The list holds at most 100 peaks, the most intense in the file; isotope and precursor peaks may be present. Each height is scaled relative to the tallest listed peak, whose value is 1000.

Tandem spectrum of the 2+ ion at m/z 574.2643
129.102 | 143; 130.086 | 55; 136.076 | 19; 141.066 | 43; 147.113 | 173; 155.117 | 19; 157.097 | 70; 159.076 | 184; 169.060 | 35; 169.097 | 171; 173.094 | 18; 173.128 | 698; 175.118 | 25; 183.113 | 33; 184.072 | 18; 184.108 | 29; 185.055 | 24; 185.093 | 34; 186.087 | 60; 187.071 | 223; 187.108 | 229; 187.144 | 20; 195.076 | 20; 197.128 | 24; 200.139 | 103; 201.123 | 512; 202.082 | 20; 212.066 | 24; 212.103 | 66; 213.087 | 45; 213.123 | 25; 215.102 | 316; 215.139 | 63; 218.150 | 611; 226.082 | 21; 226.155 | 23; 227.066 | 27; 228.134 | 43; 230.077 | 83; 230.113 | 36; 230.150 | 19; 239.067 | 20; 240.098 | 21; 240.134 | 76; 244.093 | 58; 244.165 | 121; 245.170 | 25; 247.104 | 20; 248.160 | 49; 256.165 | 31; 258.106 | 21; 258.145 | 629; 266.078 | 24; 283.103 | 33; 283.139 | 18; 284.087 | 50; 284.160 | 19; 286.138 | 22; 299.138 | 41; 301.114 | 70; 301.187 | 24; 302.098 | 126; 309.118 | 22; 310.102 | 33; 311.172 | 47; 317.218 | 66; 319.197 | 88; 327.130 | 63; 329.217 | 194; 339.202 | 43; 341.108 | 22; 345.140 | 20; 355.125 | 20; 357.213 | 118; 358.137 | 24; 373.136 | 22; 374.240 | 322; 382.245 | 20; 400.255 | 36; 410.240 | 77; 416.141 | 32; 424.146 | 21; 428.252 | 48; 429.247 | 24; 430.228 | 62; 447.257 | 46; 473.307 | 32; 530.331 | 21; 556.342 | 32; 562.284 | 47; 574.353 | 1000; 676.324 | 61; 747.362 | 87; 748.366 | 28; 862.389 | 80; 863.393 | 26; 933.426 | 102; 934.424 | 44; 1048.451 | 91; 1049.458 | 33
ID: VDADANDQTAK (confidence 99%)
Modified residues: none
Elemental formula: C45H74N14O21
Calculated mass: 1146.5153 Da
Intensity explained: 52%
Cleavages seen: 10 of 10
Neutral mass: 1146.514 Da
Fragment ions: 147.113 = y1 | 218.150 = y2 | 319.197 = y3 | 447.257 = y4 | 562.284 = y5 | 676.324 = y6 | 747.362 = y7 | 862.389 = y8 | 933.426 = y9 | 1048.451 = y10 | 215.102 = b2 | 286.138 = b3 | 129.102 = y1-18 | 130.086 = y1-17 | 200.139 = y2-18 | 201.123 = y2-17 | 301.187 = y3-18 | 429.247 = y4-18 | 430.228 = y4-17 | 187.108 = a2 | 258.145 = a3 | 159.076 = int DA-28 | 186.087 = int AN | 187.071 = int DA | 202.082 = int ND-28 | 212.103 = int QT-18 | 230.077 = int ND | 230.113 = int QT | 244.093 = int DQ | 258.106 = int ADA | 301.114 = int DAN | 302.098 = int DAD | 327.130 = int DQT-18 | 345.140 = int DQT | 358.137 = int NDQ | 373.136 = int DADA | 416.141 = int DAND | 748.366 = y7 isotope | 863.393 = y8 isotope | 934.424 = y9 isotope | 1049.458 = y10 isotope

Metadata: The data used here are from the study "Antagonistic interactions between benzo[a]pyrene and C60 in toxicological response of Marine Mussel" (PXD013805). The origin of the sample is Mytilus galloprovincialis. The sample: material: digestive gland. Peptides were produced with trypsin as the protease. The mass spectrometer used for acquisition was LTQ Orbitrap Velos.